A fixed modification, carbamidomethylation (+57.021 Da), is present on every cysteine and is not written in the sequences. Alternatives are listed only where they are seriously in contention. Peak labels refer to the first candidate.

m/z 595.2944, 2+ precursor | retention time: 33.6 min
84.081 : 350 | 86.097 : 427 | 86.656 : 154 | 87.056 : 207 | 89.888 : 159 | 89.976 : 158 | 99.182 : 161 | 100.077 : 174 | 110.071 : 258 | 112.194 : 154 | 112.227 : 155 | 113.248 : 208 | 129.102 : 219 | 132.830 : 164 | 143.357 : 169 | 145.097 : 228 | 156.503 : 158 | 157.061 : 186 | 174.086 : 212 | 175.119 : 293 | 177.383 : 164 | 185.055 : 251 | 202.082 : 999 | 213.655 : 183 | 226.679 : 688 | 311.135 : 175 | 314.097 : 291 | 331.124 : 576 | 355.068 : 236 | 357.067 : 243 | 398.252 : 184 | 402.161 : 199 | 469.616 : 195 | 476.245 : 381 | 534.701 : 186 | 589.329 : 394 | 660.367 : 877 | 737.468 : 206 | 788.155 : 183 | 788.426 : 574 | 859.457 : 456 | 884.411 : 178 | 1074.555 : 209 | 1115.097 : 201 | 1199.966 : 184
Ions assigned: y(1) +R at 175.119; y(4) +ETA at 476.245; y(5) +I at 589.329; y(6) +A at 660.367; y(7) +Q at 788.426; y(8) +A at 859.457; b(2) +SN at 202.082; b(3) +E at 331.124; b(4) +A at 402.161; b(2)-NH3 at 185.055; b(3)-NH3 at 314.097; a(2) at 174.086; L/I immonium at 86.097; N immonium at 87.056
Candidate: SNEAQAIETAR
Assignment confidence: firm
Molecular formula: C47H80N16O20 | Error: +0.6 ppm | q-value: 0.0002 | Neutral mass: 1188.574 Da

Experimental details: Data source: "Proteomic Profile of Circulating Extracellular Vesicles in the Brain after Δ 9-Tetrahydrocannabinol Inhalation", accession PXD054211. Sample species: Rattus norvegicus. Experimental condition: strain: Wistar; material: cerebrospinal fluid extracellular vesicles; extract: size-exclusion EV isolation, RIPA lysis, tryptic digest. The enzyme used for digestion was trypsin. Mass spectrometer: Q Exactive HF-X.